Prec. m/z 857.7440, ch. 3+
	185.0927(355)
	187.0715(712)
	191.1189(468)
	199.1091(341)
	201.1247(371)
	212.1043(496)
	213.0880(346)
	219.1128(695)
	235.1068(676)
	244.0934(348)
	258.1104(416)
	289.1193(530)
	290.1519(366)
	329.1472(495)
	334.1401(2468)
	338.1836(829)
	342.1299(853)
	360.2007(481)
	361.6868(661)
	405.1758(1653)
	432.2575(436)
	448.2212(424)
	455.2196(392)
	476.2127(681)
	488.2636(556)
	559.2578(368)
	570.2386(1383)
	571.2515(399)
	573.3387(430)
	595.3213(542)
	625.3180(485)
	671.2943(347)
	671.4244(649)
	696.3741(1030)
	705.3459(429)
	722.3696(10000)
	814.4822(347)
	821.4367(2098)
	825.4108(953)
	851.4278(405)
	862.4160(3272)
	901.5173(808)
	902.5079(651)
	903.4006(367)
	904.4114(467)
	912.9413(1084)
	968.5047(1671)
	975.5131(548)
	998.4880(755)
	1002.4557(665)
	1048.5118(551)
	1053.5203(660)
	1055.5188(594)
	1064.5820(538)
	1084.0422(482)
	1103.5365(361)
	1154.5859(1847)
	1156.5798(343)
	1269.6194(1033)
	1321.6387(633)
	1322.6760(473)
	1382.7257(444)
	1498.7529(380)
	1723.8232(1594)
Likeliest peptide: DAFAATGLTPEDLDWFVPHQANR
Probability correct: 99%
Modifications: none
Molecular formula: C116H167N31O36
Error: -3.4 ppm
Matched intensity: 66%
Bonds covered: 14 of 22
Stretches of unproven order: D1-A2, T6-L8, P10-L13, A21-R23
Explained peaks:
360.2007: y_3
488.2636: y_4
625.3180: y_5
722.3696: y_6
361.6868: y_6(2+)
821.4367: y_7
968.5047: y_8
1154.5859: y_9
1269.6194: y_10
1723.8232: y_14
862.4160: y_14(2+)
912.9413: y_15(2+)
1048.5118: y_18(2+)
1084.0422: y_19(2+)
187.0715: b_2
334.1401: b_3
405.1758: b_4
476.2127: b_5
705.3459: y_6-NH3
904.4114: y_15-NH3(2+)
559.2578: b_6-H2O
448.2212: a_5
191.1189: internal-AF-CO
199.1091: internal-TP
219.1128: internal-AF
290.1519: internal-AFA
342.1299: internal-PED
570.2386: internal-PEDLD

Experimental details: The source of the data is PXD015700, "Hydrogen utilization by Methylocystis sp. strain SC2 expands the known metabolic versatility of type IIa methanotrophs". Organism of origin: Methylocystis hydrogenophila. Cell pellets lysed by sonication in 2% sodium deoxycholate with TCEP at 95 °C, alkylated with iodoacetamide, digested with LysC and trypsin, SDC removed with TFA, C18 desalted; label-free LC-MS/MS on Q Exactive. The sample: strain: SC2; material: cells. Proteolysis was carried out with trypsin. Data were collected on Q Exactive.